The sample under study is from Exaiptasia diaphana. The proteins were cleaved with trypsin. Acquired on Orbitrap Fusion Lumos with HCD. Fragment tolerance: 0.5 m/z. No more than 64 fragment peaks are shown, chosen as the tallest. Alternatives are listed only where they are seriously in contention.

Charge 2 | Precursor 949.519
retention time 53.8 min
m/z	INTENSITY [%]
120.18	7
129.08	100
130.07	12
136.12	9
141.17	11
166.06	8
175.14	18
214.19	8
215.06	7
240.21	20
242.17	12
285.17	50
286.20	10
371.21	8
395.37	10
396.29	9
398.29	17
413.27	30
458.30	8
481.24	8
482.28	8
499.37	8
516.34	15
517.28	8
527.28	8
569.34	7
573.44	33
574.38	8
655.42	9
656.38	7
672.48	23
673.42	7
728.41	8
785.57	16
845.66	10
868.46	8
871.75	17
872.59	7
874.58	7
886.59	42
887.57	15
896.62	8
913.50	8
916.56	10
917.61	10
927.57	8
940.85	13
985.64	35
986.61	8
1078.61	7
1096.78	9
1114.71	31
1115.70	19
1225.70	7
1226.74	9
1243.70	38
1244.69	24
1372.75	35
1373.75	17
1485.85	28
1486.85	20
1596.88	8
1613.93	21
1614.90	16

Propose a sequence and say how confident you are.
[Carbamidomethyl]-VKQLEEEVTLVGNNLR
Confidence: 85%

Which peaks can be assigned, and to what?
129.08 a1
175.14 y1
285.17 b2
395.37 b3-H2O
413.27 b3
499.37 y4-NH3
516.34 y4
573.44 y5
574.38 y5+i
655.42 b5
672.48 y6
673.42 y6+i
785.57 y7
868.46 y8-H2O
871.75 y15²⁺
886.59 y8
887.57 y8+i
896.62 b7-NH3
913.50 b7
940.85 prec-H2O²⁺
985.64 y9
986.61 y9+i
1114.71 y10
1115.70 y10+i
1225.70 y11-H2O
1226.74 b10
1243.70 y11
1244.69 y11+i
1372.75 y12
1373.75 y12+i
1485.85 y13
1486.85 y13+i
1596.88 y14-NH3
1613.93 y14
1614.90 y14+i